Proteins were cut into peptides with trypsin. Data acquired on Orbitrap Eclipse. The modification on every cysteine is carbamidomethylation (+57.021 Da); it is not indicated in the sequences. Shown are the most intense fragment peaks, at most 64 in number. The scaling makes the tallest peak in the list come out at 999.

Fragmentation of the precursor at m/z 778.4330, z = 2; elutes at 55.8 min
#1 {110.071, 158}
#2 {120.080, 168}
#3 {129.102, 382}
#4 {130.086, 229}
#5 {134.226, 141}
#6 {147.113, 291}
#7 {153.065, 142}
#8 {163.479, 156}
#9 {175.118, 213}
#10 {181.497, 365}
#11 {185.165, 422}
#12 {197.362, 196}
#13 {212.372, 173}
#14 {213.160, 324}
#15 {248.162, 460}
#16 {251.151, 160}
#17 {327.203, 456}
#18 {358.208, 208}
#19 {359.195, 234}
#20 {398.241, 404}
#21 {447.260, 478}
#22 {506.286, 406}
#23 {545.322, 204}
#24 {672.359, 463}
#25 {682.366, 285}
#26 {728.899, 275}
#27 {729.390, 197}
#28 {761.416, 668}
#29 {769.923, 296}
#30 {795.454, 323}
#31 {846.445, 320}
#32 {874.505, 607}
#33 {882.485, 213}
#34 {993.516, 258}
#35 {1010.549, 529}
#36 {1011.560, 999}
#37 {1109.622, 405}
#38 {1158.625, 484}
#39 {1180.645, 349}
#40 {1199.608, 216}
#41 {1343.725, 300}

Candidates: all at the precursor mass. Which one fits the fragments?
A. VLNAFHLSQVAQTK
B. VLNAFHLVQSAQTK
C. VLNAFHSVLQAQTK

Candidate A. Counting the matched b and y ions gives 20 for A, 18 for B and 16 for C.

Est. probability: 99%
Fragment ions:
ion	m/z
H immonium	110.071
F immonium	120.080
y1-H2O	129.102
y1-NH3	130.086
y1	147.113
a2	185.165
b2	213.160
y2	248.162
internal HL	251.151
b3	327.203
y3-H2O	358.208
y3-NH3	359.195
b4	398.241
y4	447.260
y9++	506.286
y12++	672.359
b6	682.366
y13++	728.899
y7	761.416
prec-NH3++	769.923
b7	795.454
y8	874.505
b8	882.485
b9-NH3	993.516
b9	1010.549
y9	1011.560
b10	1109.622
y10	1158.625
b11	1180.645
y12	1343.725